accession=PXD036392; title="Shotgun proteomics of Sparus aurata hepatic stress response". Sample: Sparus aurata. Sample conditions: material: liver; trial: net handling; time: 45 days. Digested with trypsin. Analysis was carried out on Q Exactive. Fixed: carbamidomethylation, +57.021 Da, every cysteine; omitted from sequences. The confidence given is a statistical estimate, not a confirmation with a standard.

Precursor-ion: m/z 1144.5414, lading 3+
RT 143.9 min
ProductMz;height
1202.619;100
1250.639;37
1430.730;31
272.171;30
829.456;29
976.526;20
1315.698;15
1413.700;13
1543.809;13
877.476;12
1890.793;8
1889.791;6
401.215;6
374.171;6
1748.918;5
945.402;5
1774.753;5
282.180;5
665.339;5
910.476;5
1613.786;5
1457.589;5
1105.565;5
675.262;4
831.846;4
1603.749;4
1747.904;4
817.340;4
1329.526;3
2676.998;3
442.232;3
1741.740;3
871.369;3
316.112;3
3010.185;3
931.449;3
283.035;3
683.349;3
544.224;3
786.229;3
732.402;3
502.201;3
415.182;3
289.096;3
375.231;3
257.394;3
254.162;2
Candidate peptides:
1. VQPLAYHTPDCNCQGFIDLPEFPFALEPR (strong)
Modified residues: only the fixed ones
Elemental formula: C156H227N39O45S2
Monoisotopic mass: 3430.6115 Da
Error: -2.6 ppm
Intensity explained: 68%
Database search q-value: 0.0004
Observed mass: 3430.602 Da
Termini: one end was not made by the enzyme
Peak assignments: 272.171 is y2, 401.215 is y3, 732.402 is y6, 829.456 is y7, 976.526 is y8, 1105.565 is y9, 1202.619 is y10, 1315.698 is y11, 1430.730 is y12, 1543.809 is y13, 1747.904 is y15, 910.476 is b8, 1741.740 is b15, 871.369 is b15²⁺, 254.162 is y2-H2O, 1413.700 is y12-NH3, 282.180 is int. PLA, 289.096 is int. CQ, 374.171 is int. PEF, 683.349 is int. PLAYHT, 1748.918 is y15 M+1